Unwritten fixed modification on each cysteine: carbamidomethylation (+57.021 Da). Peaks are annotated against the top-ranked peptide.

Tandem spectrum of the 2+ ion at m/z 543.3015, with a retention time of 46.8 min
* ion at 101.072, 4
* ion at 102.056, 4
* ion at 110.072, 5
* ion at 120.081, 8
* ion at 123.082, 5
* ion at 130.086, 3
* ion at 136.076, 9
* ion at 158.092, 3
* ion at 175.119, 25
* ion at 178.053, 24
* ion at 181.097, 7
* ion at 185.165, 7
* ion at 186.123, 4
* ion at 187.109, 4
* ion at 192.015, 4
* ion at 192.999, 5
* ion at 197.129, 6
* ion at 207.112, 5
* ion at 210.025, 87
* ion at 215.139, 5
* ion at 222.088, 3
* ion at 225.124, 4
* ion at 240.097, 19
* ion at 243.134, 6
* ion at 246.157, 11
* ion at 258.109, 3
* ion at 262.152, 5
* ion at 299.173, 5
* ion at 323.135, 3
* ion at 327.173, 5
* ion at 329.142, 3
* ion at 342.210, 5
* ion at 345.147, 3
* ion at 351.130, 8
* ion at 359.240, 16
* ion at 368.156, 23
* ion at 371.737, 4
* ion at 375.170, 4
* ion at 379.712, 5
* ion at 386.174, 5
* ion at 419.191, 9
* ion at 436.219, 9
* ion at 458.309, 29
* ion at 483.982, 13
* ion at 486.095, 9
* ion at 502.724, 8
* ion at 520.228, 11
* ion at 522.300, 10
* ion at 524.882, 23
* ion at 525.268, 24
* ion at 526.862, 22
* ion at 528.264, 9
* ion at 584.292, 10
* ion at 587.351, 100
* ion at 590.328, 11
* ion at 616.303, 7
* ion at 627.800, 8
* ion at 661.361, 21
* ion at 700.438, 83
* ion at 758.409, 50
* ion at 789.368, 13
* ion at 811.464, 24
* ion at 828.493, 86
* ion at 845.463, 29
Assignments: y1 +R = 175.119, y2 +A = 246.157, y3 +I = 359.240, y4 +V = 458.309, y5 +E = 587.351, y6 +L = 700.438, y7 +Q = 828.493, b2 +EQ = 258.109, b3 +Q = 386.174, y1-NH3 = 158.092, y3-NH3 = 342.210, y7-NH3 = 811.464, b2-H2O = 240.097, b3-H2O = 368.156, a1 = 102.056, internal LE-CO = 215.139, internal LE-H2O = 225.124, internal LE = 243.134, Q immonium = 101.072
Top candidate: EQQLEVIAR - secure
PTMs: none; Matched intensity: 46%; Backbone bonds with an ion: 7 of 8; Observed mass: 1084.588 Da

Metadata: Species sampled: Chlamydomonas reinhardtii. Recorded for this sample: material: isolated lipid droplets; treatment: nitrogen starvation; genotype: abhd1-2 knockout. Proteolysis was carried out with trypsin. Data acquired on Q Exactive HF.